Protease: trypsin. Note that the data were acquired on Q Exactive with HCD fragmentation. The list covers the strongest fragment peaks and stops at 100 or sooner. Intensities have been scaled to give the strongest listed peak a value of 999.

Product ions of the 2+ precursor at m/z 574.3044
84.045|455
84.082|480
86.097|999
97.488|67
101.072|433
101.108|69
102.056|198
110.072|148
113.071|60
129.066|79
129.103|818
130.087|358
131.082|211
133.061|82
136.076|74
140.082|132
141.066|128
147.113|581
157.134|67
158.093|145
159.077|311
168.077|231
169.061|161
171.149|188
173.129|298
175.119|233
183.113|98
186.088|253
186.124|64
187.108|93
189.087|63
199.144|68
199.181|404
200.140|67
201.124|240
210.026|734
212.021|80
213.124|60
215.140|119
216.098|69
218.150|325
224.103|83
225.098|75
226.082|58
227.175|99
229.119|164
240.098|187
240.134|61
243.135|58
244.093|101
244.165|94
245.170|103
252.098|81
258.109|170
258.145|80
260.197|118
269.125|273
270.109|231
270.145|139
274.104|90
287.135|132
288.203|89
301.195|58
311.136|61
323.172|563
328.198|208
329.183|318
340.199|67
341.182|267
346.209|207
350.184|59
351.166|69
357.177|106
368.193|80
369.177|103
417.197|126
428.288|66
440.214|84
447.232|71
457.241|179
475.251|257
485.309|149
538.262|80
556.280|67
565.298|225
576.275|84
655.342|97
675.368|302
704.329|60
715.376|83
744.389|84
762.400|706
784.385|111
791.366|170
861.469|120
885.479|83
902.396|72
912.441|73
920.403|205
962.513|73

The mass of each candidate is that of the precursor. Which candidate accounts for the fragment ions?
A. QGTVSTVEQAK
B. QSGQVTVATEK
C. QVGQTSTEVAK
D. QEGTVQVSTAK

QGTVSTVEQAK, option A.

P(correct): 99%
Annotated peaks: imm E-H2O at 84.045; imm K-NH3 at 84.082; a1 at 101.072; imm K at 101.108; imm E at 102.056; y1-H2O at 129.103; y1-NH3 at 130.087; y1 at 147.113; a2 at 158.093; b2-H2O at 168.077; b2-NH3 at 169.061; b2 at 186.088; y2-H2O at 200.140; y2-NH3 at 201.124; y2 at 218.150; internal GTV-H2O at 240.134; internal GTV at 258.145; b3-H2O at 269.125; b3-NH3 at 270.109; b3 at 287.135; y3-H2O at 328.198; y3-NH3 at 329.183; y3 at 346.209; internal VEQ at 357.177; b4-H2O at 368.193; b4-NH3 at 369.177; internal STVE at 417.197; y4-H2O at 457.241; y4 at 475.251; prec-H2O²⁺ at 565.298; b7-H2O at 655.342; y6 at 675.368; y7-H2O at 744.389; y7 at 762.400; b8-H2O at 784.385; y8 at 861.469; b9-H2O at 912.441; y9 at 962.513